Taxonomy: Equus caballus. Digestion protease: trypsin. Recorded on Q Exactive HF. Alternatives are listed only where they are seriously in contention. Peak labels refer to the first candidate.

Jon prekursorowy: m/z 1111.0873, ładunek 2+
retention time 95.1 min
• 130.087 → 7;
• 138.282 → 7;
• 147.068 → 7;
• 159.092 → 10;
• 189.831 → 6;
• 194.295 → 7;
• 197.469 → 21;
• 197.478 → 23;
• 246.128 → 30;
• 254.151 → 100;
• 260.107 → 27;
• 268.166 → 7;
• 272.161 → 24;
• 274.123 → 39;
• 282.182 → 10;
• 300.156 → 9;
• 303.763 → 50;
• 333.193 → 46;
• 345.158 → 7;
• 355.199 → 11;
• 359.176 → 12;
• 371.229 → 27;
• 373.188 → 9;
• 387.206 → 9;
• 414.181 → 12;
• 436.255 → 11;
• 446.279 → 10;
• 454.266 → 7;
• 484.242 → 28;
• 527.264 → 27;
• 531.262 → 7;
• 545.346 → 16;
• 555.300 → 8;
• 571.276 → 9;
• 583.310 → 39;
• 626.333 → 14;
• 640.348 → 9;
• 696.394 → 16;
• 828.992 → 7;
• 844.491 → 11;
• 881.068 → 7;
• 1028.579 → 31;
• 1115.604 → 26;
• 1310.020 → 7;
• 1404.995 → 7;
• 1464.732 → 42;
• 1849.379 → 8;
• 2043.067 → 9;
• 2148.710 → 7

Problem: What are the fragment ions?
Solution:
  333.19 y2
  446.28 y3
  545.35 y4
  844.49 y7
  1028.58 y9
  1115.60 y10
  1464.73 y13
  272.16 b3
  371.23 b4
  531.26 b5
  130.09 y1-NH3
  254.15 b3-H2O
  626.33 b6-H2O
  246.13 internal-C(cam)L-CO
  260.11 internal-VC(cam)
  274.12 internal-C(cam)L
  300.16 internal-GLE
  355.20 internal-PSGL
  359.18 internal-VVC(cam)
  373.19 internal-VC(cam)L
  387.21 internal-C(cam)LI
  484.24 internal-PSGLE
  583.31 internal-PSGLEV
  159.09 W immonium

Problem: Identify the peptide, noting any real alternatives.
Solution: ATVVC(cam)LISDFSPSGLEVIWK
Assignment confidence: 99%

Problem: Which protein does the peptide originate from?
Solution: Immmunoglobulin lambda light chain variable region (IGL, A0A0A1E6N5), residues 155 to 174 (other genes whose proteins hold it: 7).